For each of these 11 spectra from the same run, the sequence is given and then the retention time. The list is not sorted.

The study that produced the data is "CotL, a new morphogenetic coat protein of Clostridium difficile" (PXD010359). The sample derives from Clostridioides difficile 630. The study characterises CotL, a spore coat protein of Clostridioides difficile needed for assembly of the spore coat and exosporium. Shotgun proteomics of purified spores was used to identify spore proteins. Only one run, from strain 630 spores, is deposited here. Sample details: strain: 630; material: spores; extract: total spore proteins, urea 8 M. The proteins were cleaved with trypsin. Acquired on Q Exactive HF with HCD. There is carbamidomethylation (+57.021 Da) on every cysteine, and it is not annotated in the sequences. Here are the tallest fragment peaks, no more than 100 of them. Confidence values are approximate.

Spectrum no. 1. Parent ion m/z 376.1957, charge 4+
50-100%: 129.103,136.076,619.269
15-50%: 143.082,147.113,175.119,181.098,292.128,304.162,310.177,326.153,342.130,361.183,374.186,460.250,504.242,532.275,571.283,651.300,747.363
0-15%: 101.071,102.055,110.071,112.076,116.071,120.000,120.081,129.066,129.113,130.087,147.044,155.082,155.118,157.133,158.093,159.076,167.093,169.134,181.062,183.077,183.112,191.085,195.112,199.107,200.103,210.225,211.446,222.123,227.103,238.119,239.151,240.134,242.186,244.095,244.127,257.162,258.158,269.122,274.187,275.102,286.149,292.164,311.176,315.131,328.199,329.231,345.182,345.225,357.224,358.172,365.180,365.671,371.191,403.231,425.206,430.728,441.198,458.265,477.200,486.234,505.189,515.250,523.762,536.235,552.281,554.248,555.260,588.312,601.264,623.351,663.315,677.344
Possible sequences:
- KQAQDAIKDEAER	0.99
Fragment assignments:
- 175.119: y1
- 304.162: y2
- 504.242: y4
- 619.269: y5
- 747.363: y6
- 374.186: y6++
- 430.728: y7++
- 523.762: y9++
- 257.162: b2
- 328.199: b3
- 571.283: b5
- 286.149: b5++
- 158.093: y1-NH3
- 358.172: y3-NH3
- 486.234: y4-H2O
- 601.264: y5-H2O
- 365.180: y6-H2O++
- 365.671: y6-NH3++
- 515.250: y9-NH3++
- 239.151: b2-H2O
- 240.134: b2-NH3
- 315.131: int(AQD)
- 101.071: imm Q
- 102.055: imm E
- 129.113: imm R
Eluted at 17.1 min

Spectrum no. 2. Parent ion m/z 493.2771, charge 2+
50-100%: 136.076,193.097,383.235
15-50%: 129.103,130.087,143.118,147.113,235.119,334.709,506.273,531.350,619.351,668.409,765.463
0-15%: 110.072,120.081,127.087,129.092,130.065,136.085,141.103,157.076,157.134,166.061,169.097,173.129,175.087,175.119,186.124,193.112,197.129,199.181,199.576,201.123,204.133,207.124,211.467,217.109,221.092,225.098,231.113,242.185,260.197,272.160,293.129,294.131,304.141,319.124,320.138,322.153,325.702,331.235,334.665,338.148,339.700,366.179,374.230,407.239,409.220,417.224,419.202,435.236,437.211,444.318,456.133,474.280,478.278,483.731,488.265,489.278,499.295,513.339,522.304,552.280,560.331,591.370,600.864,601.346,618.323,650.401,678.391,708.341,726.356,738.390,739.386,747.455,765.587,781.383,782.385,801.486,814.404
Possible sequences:
- GYPHSIALK	0.99
Fragment assignments:
- 147.113: y1
- 260.197: y2
- 331.235: y3
- 444.318: y4
- 531.350: y5
- 668.409: y6
- 334.709: y6++
- 765.463: y7
- 383.235: y7++
- 221.092: b2
- 726.356: b7
- 129.103: y1-H2O
- 130.087: y1-NH3
- 242.185: y2-H2O
- 513.339: y5-H2O
- 650.401: y6-H2O
- 325.702: y6-H2O++
- 747.455: y7-H2O
- 374.230: y7-H2O++
- 708.341: b7-H2O
- 193.097: a2
- 173.129: int(SI-CO)
- 201.123: int(SI)
- 207.124: int(PH-CO)
- 225.098: int(HS)
- 235.119: int(PH)
- 272.160: int(SIA)
- 304.141: int(PHS-H2O)
- 322.153: int(PHS)
- 409.220: int(HSIA)
- 435.236: int(PHSI)
- 506.273: int(PHSIA)
- 110.072: imm H
- 136.076: imm Y
Eluted at 32.5 min

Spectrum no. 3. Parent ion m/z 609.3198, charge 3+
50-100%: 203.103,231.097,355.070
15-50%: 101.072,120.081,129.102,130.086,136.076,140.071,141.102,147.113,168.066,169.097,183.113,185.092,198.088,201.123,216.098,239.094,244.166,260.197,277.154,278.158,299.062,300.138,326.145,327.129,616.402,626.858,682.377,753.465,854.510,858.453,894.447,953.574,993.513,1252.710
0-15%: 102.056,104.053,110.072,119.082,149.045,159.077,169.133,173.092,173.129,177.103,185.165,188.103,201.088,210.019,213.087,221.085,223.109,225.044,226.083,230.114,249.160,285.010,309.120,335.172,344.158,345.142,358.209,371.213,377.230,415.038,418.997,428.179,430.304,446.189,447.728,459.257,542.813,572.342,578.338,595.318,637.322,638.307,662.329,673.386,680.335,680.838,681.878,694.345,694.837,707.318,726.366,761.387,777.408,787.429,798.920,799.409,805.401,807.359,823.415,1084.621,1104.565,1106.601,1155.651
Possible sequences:
- TENTQPAMVTHSVAVLK	0.99
Fragment assignments:
- 147.113: y1
- 260.197: y2
- 430.304: y4
- 616.402: y6
- 753.465: y7
- 377.230: y7++
- 854.510: y8
- 953.574: y9
- 1084.621: y10
- 542.813: y10++
- 1155.651: y11
- 578.338: y11++
- 1252.710: y12
- 626.858: y12++
- 231.097: b2
- 345.142: b3
- 446.189: b4
- 129.102: y1-H2O
- 130.086: y1-NH3
- 681.878: y13-H2O++
- 682.377: y13-NH3++
- 213.087: b2-H2O
- 327.129: b3-H2O
- 428.179: b4-H2O
- 203.103: a2
- 300.138: int(PAM)
- 326.145: int(THS)
- 344.158: int(NTQ)
- 101.072: imm Q
- 102.056: imm E
- 104.053: imm M
- 110.072: imm H
Eluted at 50.3 min

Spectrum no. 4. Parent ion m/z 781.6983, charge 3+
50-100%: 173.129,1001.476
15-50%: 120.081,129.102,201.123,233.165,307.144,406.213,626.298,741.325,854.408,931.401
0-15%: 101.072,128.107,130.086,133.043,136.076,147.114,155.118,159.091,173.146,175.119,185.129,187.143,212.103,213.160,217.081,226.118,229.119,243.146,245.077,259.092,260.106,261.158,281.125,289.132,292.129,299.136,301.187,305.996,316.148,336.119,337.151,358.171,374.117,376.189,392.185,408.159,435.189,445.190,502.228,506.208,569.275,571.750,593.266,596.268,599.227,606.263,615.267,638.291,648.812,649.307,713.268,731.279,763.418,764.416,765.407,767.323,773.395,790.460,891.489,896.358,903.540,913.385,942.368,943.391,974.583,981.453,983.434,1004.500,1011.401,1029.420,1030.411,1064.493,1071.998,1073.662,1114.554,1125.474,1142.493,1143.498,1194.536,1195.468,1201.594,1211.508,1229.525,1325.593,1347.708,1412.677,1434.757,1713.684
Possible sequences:
- SIDEENKDPNSIFLDGYVCK	0.99
Fragment assignments:
- 147.114: y1
- 307.144: y2
- 406.213: y3
- 569.275: y4
- 626.298: y5
- 741.325: y6
- 854.408: y7
- 1001.476: y8
- 1114.554: y9
- 1201.594: y10
- 1412.677: y12
- 1071.998: y18++
- 201.123: b2
- 316.148: b3
- 445.190: b4
- 931.401: b8
- 1142.493: b10
- 571.750: b10++
- 1229.525: b11
- 615.267: b11++
- 129.102: y1-H2O
- 130.086: y1-NH3
- 289.132: y2-H2O
- 649.307: y11-H2O++
- 913.385: b8-H2O
- 506.208: b9-NH3++
- 1125.474: b10-NH3
- 1211.508: b11-H2O
- 606.263: b11-H2O++
- 1325.593: b12-NH3
- 173.129: a2
- 212.103: int(PN)
- 217.081: int(DE-CO)
- 229.119: int(ID)
- 233.165: int(IF-CO)
- 243.146: int(NK)
- 245.077: int(DE)
- 259.092: int(EE)
- 260.106: int(VC)
- 261.158: int(IF)
- 281.125: int(PNS-H2O)
- 299.136: int(PNS)
- 336.119: int(DGY)
- 358.171: int(NKD)
- 374.117: int(DEE)
- 376.189: int(FLD)
- 435.189: int(DGYV)
- 120.081: imm F
- 133.043: imm C(cam)
- 136.076: imm Y
- 1143.498: b10 isotope
Eluted at 67.6 min

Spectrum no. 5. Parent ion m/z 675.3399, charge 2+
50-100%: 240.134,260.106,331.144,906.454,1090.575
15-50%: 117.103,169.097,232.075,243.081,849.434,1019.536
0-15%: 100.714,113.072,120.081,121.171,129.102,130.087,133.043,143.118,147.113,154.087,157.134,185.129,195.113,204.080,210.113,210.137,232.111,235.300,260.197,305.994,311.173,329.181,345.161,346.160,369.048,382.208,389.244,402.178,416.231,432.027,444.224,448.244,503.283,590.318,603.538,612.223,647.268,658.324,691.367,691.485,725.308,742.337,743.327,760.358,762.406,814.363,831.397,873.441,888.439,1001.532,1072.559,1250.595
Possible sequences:
- VCAIGSATSNELK	0.99
Fragment assignments:
- 147.113: y1
- 260.197: y2
- 389.244: y3
- 503.283: y4
- 590.318: y5
- 691.367: y6
- 762.406: y7
- 849.434: y8
- 906.454: y9
- 1019.536: y10
- 1090.575: y11
- 1250.595: y12
- 260.106: b2
- 331.144: b3
- 444.224: b4
- 760.358: b8
- 129.102: y1-H2O
- 130.087: y1-NH3
- 888.439: y9-H2O
- 1001.532: y10-H2O
- 1072.559: y11-H2O
- 232.111: a2
- 416.231: a4
- 157.134: int(AI-CO)
- 185.129: int(AI)
- 204.080: int(CA-CO)
- 232.075: int(CA)
- 329.181: int(AIGS)
- 345.161: int(CAI)
- 402.178: int(CAIG)
- 133.043: imm C(cam)
Eluted at 37.3 min

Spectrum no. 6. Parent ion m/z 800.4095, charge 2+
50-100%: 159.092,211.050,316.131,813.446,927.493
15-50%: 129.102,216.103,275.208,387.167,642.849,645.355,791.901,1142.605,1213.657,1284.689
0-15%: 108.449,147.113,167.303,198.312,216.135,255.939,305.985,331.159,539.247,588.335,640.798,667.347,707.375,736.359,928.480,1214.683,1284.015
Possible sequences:
- WEAASKNPAGPTDKK	0.99
Fragment assignments:
- 147.113: y1
- 275.208: y2
- 588.335: y5
- 645.355: y6
- 813.446: y8
- 927.493: y9
- 1142.605: y11
- 1213.657: y12
- 1284.689: y13
- 642.849: y13++
- 707.375: y14++
- 316.131: b2
- 387.167: b3
- 129.102: y1-H2O
- 791.901: parent-NH3++
- 216.135: int(SK)
- 539.247: int(PAGPTD)
- 159.092: imm W
Eluted at 17.3 min

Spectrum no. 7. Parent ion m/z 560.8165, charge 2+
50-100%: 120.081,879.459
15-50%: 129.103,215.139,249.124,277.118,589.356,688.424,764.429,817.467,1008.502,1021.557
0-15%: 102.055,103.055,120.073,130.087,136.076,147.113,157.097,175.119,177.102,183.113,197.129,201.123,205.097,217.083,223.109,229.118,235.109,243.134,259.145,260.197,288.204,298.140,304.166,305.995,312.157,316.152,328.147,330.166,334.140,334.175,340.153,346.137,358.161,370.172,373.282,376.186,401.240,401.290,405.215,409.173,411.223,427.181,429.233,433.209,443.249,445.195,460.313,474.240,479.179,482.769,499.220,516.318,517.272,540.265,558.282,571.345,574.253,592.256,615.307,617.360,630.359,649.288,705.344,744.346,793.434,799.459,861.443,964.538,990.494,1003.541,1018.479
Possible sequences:
- VGFEVESILK	0.99
Fragment assignments:
- 147.113: y1
- 260.197: y2
- 373.282: y3
- 460.313: y4
- 589.356: y5
- 688.424: y6
- 817.467: y7
- 964.538: y8
- 482.769: y8++
- 1021.557: y9
- 157.097: b2
- 304.166: b3
- 433.209: b4
- 861.443: b8
- 130.087: y1-NH3
- 571.345: y5-H2O
- 799.459: y7-H2O
- 1003.541: y9-H2O
- 129.103: a2
- 405.215: a4
- 177.102: int(GF-CO)
- 183.113: int(SI-H2O)
- 201.123: int(SI)
- 205.097: int(GF)
- 217.083: int(ES)
- 229.118: int(EV)
- 249.124: int(FE-CO)
- 277.118: int(FE)
- 298.140: int(VES-H2O)
- 312.157: int(ESI-H2O)
- 316.152: int(VES)
- 330.166: int(ESI)
- 334.140: int(GFE)
- 376.186: int(FEV)
- 429.233: int(VESI)
- 443.249: int(ESIL)
- 445.195: int(EVES)
- 102.055: imm E
- 120.081: imm F
Likely interfering peptide: LEDFTDILR, 2+, precursor 561.30. Ions: y1 175.119, b2 243.134, y2 288.204, b3 358.161, y3 401.290, y4 516.318, y5 617.360, y6 764.429, y7 879.459, y8 1008.502
Eluted at 78.5 min

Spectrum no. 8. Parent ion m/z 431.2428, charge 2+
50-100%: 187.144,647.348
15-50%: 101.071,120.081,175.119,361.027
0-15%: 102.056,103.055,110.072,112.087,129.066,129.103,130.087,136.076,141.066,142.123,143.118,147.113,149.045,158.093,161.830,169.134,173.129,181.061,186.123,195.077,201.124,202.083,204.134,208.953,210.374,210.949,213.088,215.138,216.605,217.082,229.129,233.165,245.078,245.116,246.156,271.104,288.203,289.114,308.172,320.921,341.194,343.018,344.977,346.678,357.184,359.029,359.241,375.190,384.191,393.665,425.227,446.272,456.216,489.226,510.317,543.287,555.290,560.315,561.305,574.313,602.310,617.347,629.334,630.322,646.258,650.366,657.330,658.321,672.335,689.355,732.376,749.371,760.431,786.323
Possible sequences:
- TLSNSLAR	0.99
Fragment assignments:
- 175.119: y1
- 246.156: y2
- 359.241: y3
- 446.272: y4
- 560.315: y5
- 647.348: y6
- 760.431: y7
- 215.138: b2
- 158.093: y1-NH3
- 229.129: y2-NH3
- 543.287: y5-NH3
- 629.334: y6-H2O
- 630.322: y6-NH3
- 187.144: a2
- 173.129: int(LS-CO)
- 201.124: int(LS)
- 202.083: int(SN)
- 271.104: int(SNS-H2O)
- 289.114: int(SNS)
- 112.087: imm R-NH3
Eluted at 23.9 min

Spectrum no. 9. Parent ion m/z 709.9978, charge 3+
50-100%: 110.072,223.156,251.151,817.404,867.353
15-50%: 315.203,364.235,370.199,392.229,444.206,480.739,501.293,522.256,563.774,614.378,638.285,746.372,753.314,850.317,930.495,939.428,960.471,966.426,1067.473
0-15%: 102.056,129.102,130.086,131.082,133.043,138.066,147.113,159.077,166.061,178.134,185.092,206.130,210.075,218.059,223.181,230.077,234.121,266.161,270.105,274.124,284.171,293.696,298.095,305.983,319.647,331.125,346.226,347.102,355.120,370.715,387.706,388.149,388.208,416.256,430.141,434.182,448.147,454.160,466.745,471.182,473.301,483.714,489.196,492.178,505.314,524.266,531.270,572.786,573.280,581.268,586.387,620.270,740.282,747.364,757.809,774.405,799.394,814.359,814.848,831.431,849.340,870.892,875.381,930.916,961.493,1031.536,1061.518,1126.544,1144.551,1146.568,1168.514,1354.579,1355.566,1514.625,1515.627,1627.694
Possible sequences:
- HIHLICGETTVNDGHCHK	0.99
Fragment assignments:
- 147.113: y1
- 284.171: y2
- 444.206: y3
- 581.268: y4
- 638.285: y5
- 319.647: y5++
- 753.314: y6
- 867.353: y7
- 434.182: y7++
- 966.426: y8
- 483.714: y8++
- 1067.473: y9
- 1168.514: y10
- 1354.579: y12
- 1514.625: y13
- 757.809: y13++
- 1627.694: y14
- 814.359: y14++
- 870.892: y15++
- 939.428: y16++
- 251.151: b2
- 388.208: b3
- 501.293: b4
- 614.378: b5
- 774.405: b6
- 387.706: b6++
- 831.431: b7
- 960.471: b8
- 480.739: b8++
- 1061.518: b9
- 531.270: b9++
- 129.102: y1-H2O
- 130.086: y1-NH3
- 266.161: y2-H2O
- 849.340: y7-H2O
- 850.317: y7-NH3
- 930.916: y16-NH3++
- 370.199: b3-H2O
- 522.256: b9-H2O++
- 1144.551: b10-H2O
- 572.786: b10-H2O++
- 223.156: a2
- 473.301: a4
- 586.387: a5
- 218.059: int(CG)
- 230.077: int(ND)
- 274.124: int(IC)
- 298.095: int(HC)
- 347.102: int(CGE)
- 355.120: int(GHC)
- 364.235: int(IHL)
- 448.147: int(CGET)
- 492.178: int(GHCH)
- 524.266: int(HLIC)
- 102.056: imm E
- 110.072: imm H
- 133.043: imm C(cam)
- 1515.627: y13 isotope
Eluted at 23.4 min

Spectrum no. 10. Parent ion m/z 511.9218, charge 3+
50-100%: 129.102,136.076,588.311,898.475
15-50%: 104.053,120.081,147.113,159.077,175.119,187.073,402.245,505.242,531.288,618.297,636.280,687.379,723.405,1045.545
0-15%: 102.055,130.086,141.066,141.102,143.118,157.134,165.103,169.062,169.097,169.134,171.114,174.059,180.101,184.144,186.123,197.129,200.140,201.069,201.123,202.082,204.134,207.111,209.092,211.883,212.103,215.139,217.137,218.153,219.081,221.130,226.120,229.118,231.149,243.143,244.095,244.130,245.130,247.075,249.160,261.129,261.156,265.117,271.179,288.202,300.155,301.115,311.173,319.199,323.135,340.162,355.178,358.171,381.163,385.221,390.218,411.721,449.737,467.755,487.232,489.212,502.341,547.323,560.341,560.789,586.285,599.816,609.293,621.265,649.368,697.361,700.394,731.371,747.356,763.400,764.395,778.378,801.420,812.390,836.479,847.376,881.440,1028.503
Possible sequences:
- MDNKFPNVGENLR	0.99
Fragment assignments:
- 175.119: y1
- 288.202: y2
- 402.245: y3
- 531.288: y4
- 588.311: y5
- 687.379: y6
- 801.420: y7
- 898.475: y8
- 449.737: y8++
- 1045.545: y9
- 247.075: b2
- 489.212: b4
- 636.280: b5
- 847.376: b7
- 271.179: y2-NH3
- 385.221: y3-NH3
- 881.440: y8-NH3
- 219.081: a2
- 159.077: int(GE-CO)
- 169.062: int(GE-H2O)
- 187.073: int(GE)
- 212.103: int(PN)
- 243.143: int(NK)
- 244.095: int(EN)
- 245.130: int(FP)
- 301.115: int(GEN)
- 311.173: int(PNV)
- 358.171: int(DNK)
- 505.242: int(DNKF)
- 102.055: imm E
- 104.053: imm M
- 120.081: imm F
Eluted at 48.6 min

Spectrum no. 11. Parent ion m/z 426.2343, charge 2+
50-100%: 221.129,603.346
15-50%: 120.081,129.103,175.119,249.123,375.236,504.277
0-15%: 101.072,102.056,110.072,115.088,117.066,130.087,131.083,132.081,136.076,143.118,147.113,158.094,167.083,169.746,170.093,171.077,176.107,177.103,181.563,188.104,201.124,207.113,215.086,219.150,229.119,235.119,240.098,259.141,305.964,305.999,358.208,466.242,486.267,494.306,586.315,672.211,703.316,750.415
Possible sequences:
- TFVEVTR	0.99
Fragment assignments:
- 175.119: y1
- 375.236: y3
- 504.277: y4
- 603.346: y5
- 750.415: y6
- 249.123: b2
- 158.094: y1-NH3
- 259.141: y2-NH3
- 358.208: y3-NH3
- 486.267: y4-H2O
- 586.315: y5-NH3
- 221.129: a2
- 201.124: int(VT)
- 229.119: int(VE)
- 102.056: imm E
- 120.081: imm F
Eluted at 35.5 min